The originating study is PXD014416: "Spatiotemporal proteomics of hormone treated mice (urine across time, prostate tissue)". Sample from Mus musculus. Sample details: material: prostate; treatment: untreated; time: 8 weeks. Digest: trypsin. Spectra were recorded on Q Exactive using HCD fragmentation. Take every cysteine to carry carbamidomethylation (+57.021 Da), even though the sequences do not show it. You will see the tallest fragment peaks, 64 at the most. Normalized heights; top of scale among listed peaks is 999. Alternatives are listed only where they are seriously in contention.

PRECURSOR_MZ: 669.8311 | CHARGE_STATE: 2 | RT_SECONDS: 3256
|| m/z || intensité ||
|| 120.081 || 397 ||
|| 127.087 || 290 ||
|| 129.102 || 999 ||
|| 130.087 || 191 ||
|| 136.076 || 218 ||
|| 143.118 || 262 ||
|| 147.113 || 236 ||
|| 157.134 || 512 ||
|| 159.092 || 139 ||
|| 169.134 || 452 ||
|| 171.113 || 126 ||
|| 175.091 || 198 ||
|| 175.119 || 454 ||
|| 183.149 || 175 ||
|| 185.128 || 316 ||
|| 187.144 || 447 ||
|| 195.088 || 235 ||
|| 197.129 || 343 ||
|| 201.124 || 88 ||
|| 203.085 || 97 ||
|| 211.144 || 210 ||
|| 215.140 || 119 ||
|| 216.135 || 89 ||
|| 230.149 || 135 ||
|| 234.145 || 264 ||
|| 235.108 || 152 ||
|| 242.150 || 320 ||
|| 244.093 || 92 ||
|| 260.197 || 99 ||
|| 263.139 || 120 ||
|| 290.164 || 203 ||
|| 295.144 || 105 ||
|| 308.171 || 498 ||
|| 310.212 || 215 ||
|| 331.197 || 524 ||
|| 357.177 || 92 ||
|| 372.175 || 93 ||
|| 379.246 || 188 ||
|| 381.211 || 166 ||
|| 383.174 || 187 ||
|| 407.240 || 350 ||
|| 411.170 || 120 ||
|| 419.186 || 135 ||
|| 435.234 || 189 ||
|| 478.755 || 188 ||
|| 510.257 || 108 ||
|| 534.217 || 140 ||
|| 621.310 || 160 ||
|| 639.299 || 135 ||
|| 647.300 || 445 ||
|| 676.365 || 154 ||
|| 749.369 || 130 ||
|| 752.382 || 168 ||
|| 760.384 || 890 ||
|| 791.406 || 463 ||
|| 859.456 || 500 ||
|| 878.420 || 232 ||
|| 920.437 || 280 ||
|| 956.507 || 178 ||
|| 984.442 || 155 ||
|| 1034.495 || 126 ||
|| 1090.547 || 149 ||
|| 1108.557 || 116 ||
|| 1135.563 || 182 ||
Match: ALGITEM[+15.9949]FEPSK [high]
Modified residues: oxidation on M7
Formula: C59H95N13O20S
Calculated monoisotopic mass: 1337.6537 Da
Mass error: -4.5 ppm
Matched intensity: 28%
Cleavages seen: 6 of 11
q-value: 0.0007
Protein match: Glia-derived nexin (Serpine2, Q07235)
Species: Mus musculus
Annotation: 129.102 y1-H2O | 331.197 y3 | 157.134 a2 | 120.081 imm(F) | 242.150 b3 | 185.128 b2 | 920.437 y8-CH4SO | 234.145 y2 | 147.113 y1 | 130.087 y1-NH3 | 984.442 y8 | 1090.547 y10-CH4SO | 216.135 y2-H2O